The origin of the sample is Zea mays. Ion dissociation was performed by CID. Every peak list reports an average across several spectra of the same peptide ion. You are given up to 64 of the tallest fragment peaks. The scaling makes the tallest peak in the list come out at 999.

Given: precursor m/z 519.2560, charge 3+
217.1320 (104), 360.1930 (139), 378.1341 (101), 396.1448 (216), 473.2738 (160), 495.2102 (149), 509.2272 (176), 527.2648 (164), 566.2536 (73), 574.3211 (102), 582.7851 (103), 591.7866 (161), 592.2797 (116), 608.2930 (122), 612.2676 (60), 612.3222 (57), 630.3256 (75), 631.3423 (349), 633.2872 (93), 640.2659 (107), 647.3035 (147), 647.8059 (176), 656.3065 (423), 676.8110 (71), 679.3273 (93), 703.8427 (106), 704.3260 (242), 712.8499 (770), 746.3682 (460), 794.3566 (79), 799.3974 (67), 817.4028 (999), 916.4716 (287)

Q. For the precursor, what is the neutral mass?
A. 1554.746 Da, from (m/z − 1.00728) × 3.

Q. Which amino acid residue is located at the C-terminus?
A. Arginine (R).

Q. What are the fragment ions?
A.
mz,ion
360.1930,y3 +NAR
473.2738,y4 +L
574.3211,y5 +T
631.3423,y6 +G
746.3682,y7 +D
817.4028,y8 +A
916.4716,y9 +V
527.2648,y10^2 +H
591.7866,y11^2 +E
656.3065,y12^2 +E
712.8499,y13^2 +L
640.2659,b5
799.3974,y8-H2O
582.7851,y11-H2O^2
703.8427,y13-H2O^2
217.1320,a2
612.2676,a5
378.1341,int EEH-H2O
396.1448,int EEH
495.2102,int EEHV
509.2272,int LEEH
592.2797,y11^2+i

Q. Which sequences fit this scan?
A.
1. MLEEHVADGTLNAR | 99%

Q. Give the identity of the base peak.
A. At m/z 817.4028 the ion is y8, which denotes the last 8 residues (ADGTLNAR), charge 1+.

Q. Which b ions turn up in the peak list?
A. b5.

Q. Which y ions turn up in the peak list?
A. y3, y4, y5, y6, y7, y8, y9, y10, y11, y12 and y13.